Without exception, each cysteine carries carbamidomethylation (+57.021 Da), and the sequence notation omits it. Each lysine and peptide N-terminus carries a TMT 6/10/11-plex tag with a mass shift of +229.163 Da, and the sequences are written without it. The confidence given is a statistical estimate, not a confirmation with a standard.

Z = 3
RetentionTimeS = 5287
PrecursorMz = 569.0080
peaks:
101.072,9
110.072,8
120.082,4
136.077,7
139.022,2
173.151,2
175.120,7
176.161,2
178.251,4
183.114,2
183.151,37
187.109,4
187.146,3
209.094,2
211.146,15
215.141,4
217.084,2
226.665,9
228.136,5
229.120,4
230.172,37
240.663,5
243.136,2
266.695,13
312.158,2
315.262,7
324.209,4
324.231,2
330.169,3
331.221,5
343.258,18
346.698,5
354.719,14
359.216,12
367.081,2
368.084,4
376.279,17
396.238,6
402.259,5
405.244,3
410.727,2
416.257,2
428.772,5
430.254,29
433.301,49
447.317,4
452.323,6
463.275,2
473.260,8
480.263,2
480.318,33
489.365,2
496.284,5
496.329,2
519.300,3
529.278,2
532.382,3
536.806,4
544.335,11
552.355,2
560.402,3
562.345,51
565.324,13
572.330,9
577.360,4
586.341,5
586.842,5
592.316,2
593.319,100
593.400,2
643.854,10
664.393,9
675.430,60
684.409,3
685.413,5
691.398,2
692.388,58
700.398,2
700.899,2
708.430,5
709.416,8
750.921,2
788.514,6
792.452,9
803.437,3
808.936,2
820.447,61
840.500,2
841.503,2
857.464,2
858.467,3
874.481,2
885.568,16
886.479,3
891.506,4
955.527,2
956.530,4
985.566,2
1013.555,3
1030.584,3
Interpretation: EAYVQPIIEGK (99%)
Mods: only the fixed ones
Formula: C73[13C]8H131N15[15N]2O22
Calculated monoisotopic mass: 1703.9864 Da
Precursor mass error: +9.3 ppm
Bond coverage: 10 of 10
Source protein: DUF1156 domain-containing protein (Dhaf_0638, B8FV57)
Residues: 258-268
Taxon: Desulfitobacterium hafniense
Observed mass: 1704.002 Da
Ion assignments:
mz,ion
376.279,y1
433.301,y2
562.345,y3
675.430,y4
788.514,y5
885.568,y6
359.216,b1
430.254,b2
593.319,b3
692.388,b4
820.447,b5
1030.584,b7
544.335,y3-H2O
1013.555,b7-NH3
331.221,a1
402.259,a2
565.324,a3
664.393,a4
792.452,a5
183.151,int. PI-CO
211.146,int. PI
215.141,int. IE-CO
228.136,int. VQ
243.136,int. IE
324.231,int. PII
101.072,imm(Q)
136.077,imm(Y)
230.172,intact tag

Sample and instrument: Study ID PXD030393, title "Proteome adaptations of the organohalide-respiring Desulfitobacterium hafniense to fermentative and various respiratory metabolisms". Material from Desulfitobacterium hafniense DCB-2 was analysed. Recorded for this sample: strain: DCB-2; material: cells; extract: OFF-Gel peptide fraction; fraction: 02. The enzyme used for digestion was trypsin. Which instrument and fragmentation? Orbitrap Fusion Lumos and HCD.